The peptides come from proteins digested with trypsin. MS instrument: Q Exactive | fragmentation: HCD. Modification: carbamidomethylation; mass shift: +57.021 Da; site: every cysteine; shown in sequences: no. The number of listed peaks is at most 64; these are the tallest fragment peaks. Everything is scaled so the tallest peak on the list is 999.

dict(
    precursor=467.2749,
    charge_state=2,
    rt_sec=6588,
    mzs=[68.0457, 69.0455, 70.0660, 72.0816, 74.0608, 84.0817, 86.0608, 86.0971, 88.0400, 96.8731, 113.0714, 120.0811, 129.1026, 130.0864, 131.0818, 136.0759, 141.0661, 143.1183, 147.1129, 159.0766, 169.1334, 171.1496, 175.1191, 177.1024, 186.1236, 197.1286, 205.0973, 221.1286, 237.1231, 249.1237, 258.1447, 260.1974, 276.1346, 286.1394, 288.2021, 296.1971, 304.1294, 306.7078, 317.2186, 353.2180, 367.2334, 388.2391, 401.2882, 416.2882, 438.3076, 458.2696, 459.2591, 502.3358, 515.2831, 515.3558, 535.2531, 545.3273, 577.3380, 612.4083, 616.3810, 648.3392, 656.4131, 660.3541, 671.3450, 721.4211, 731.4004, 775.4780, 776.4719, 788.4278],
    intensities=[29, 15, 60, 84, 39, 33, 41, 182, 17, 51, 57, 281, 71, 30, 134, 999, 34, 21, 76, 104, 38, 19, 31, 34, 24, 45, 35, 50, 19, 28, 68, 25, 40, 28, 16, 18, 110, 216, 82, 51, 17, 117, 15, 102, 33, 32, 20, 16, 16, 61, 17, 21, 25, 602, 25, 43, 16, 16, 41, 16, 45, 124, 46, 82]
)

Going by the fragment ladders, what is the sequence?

Precursor m/z 467.2749, charge 2+, neutral mass 932.535 Da.

Beginning at water plus a proton (19.018), read the y ions from the C-terminus:
y1 147.1129: +128.0951 = K
y2 260.1974: +113.0845 = L/I
y3 317.2186: +57.0212 = G
y4 416.2882: +99.0696 = V
y5 515.3558: +99.0676 = V
y6 612.4083: +97.0525 = P
y7 775.4780: +163.0697 = Y
Delta (MH+ - last y): 158.06 = possibly A + S, or G + T

From these steps alone: {158.06}YPVVGLK. L = Leu or Ile.

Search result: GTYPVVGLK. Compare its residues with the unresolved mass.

158.06 = GT (calculated 158.069)
Peptide mass: 932.533 Da (calculated).

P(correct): 99%
Assignments: y1 (147.1129), y2 (260.1974), y3 (317.2186), y4 (416.2882), y5 (515.3558), y6 (612.4083), y6++ (306.7078), y7 (775.4780), y7++ (388.2391), b2 (159.0766), y1-H2O (129.1026), y1-NH3 (130.0864), b2-H2O (141.0661), b3-H2O (304.1294), a2 (131.0818), p-H2O++ (458.2696), int. PV-CO (169.1334), int. PV (197.1286), int. PVV (296.1971), int. PVVG (353.2180), int. YPVV (459.2591), immonium P (70.0660), immonium V (72.0816), immonium T (74.0608), immonium K-NH3 (84.0817), immonium L/I (86.0971), immonium Y (136.0759)